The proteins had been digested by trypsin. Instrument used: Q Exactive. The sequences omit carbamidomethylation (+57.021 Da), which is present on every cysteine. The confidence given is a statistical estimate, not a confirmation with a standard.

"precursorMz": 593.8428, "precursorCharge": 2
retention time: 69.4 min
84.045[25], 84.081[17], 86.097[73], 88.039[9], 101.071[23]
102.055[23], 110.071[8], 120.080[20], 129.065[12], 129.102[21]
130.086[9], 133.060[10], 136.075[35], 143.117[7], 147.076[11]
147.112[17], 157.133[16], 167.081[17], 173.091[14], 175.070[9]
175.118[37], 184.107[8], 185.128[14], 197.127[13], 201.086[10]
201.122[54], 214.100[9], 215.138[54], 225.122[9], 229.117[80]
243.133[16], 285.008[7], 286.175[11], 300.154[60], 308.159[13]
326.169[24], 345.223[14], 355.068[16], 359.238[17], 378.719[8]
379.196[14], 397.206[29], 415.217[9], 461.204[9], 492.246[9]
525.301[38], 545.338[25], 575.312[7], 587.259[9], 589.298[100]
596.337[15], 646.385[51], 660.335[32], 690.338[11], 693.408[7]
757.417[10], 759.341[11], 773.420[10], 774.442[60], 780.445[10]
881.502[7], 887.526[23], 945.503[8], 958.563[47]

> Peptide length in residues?
It has 11 residues.

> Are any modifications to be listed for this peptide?
None.

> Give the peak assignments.
175.118 = y1 +R | 345.223 = y3 +GI | 545.338 = y5 +SI | 646.385 = y6 +T | 774.442 = y7 +Q | 887.526 = y8 +L | 958.563 = y9 +A | 229.117 = b2 +VE | 300.154 = b3 +A | 757.417 = y7-NH3 | 378.719 = y7-H2O++ | 201.122 = a2 | 84.045 = imm. E-H2O | 86.097 = imm. L/I | 101.071 = imm. Q | 102.055 = imm. E

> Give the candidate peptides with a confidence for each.
VEALQTSIGIR
Confidence: 99%

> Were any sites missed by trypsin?
None were missed.